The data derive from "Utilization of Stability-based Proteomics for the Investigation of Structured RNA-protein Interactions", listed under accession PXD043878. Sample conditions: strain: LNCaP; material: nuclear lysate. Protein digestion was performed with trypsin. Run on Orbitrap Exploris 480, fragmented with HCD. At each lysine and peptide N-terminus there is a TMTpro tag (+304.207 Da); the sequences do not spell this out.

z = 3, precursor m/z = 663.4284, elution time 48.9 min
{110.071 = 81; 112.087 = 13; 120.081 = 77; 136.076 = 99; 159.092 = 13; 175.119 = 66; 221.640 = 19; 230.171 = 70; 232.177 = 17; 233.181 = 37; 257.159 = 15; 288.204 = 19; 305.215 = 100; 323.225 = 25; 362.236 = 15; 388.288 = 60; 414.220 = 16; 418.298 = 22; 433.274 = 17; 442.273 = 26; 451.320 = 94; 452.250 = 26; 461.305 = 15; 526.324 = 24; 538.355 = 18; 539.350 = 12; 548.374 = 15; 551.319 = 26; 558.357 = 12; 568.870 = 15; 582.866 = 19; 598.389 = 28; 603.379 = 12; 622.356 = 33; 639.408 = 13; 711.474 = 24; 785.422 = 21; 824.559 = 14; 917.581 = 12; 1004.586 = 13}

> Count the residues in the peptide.
Residue count: 10.

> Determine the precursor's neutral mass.
Evaluating 3 × (m/z − 1.00728) gives 1987.263 Da.

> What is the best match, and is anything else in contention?
GAKEGIILFK
Certainty: confident

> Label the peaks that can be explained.
120.081 is immonium F, 305.215 is whole tag, 362.236 is b1, 433.274 is b2, 451.320 is y1, 526.324 is b5^2, 582.866 is b6^2, 598.389 is y2, 639.408 is b7^2, 711.474 is y3, 824.559 is y4